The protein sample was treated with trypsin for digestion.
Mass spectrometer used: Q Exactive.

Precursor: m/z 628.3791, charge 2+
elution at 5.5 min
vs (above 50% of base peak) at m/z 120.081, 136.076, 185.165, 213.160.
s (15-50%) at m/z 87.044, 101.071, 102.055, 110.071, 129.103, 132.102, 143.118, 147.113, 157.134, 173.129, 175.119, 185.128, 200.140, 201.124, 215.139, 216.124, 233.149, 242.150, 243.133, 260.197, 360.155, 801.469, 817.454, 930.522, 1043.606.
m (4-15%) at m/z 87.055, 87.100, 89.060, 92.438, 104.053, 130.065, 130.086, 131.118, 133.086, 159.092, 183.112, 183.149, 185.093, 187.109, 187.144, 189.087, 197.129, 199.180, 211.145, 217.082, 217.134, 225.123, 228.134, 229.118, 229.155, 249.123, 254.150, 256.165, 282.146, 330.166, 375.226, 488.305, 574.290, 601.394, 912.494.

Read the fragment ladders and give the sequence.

From precursor m/z 628.3791 and charge 2+, the neutral mass comes to 1254.744 Da.

We read the y series from the C-terminus, starting from water plus a proton (19.018):
y1 147.113: +128.095 = K
y2 260.197: +113.084 = L/I
y3 375.226: +115.029 = D
y4 488.305: +113.079 = L/I
y5 601.394: +113.089 = L/I
y7 801.469: +200.075 = a gap that may be A + E (this step gives no order)
y8 930.522: +129.053 = E
y9 1043.606: +113.084 = L/I
From the last y ion up to MH+: 212.14 = a gap that may be L/I + V (this step gives no order)

That gives (212.14 Da)LE(200.075 Da)LLDLK; these steps do not settle the rest. Leu and Ile weigh the same, so both are written L.

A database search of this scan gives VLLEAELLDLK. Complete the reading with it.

The gap of 212.14 is VL, calculated 212.152.
The gap of 200.075 is AE, calculated 200.080.
Calculated mass 1254.744 Da; observed 1254.744 Da.

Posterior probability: 0.99
Interpreted peaks: imm(E) (102.055); y1-H2O (129.103); y1-NH3 (130.086); y1 (147.113); a2 (185.165); b2 (213.160); y2 (260.197); y3 (375.226); y4 (488.305); y5 (601.394); y7 (801.469); y8-H2O (912.494); y8 (930.522); y9 (1043.606)